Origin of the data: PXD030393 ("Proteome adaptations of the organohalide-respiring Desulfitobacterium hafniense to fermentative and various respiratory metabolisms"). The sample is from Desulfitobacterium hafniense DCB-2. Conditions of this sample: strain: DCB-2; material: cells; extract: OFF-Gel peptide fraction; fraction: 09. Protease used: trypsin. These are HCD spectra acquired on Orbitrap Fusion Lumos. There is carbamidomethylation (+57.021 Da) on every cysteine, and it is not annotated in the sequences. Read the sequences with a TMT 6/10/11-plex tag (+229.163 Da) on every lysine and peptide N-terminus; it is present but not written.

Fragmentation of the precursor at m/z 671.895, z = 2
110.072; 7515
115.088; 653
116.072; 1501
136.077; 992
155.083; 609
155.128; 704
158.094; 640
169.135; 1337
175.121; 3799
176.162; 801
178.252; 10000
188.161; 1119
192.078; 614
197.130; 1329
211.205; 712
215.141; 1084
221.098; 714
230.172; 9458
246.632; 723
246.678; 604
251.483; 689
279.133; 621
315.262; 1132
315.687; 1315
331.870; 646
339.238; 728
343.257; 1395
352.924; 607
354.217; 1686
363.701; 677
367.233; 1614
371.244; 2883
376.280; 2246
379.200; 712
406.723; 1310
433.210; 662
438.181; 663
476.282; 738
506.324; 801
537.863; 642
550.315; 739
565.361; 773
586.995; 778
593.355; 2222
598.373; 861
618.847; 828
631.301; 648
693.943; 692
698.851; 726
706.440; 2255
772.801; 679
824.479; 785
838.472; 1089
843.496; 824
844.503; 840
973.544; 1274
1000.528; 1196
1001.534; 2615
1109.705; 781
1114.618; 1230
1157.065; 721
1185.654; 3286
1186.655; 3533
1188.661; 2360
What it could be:
#1 LYSLHEPVR (99%)
Mods: only the fixed ones; Formula: C59[13C]4H100N15[15N]O16; Bond coverage: 7 of 8; Species: Desulfitobacterium hafniense
Peak annotations:
| m/z | ion |
|---|---|
| 110.07 | imm. H |
| 136.08 | imm. Y |
| 158.09 | y1-NH3 |
| 175.12 | y1 |
| 230.17 | cleaved tag |
| 315.26 | a1 |
| 343.26 | b1 |
| 354.22 | y3-NH3 |
| 371.24 | y3 |
| 506.32 | b2 |
| 565.36 | a3 |
| 593.36 | b3 |
| 706.44 | b4 |
| 843.50 | b5 |
| 844.50 | b5 M+1 |
| 1000.53 | y8 |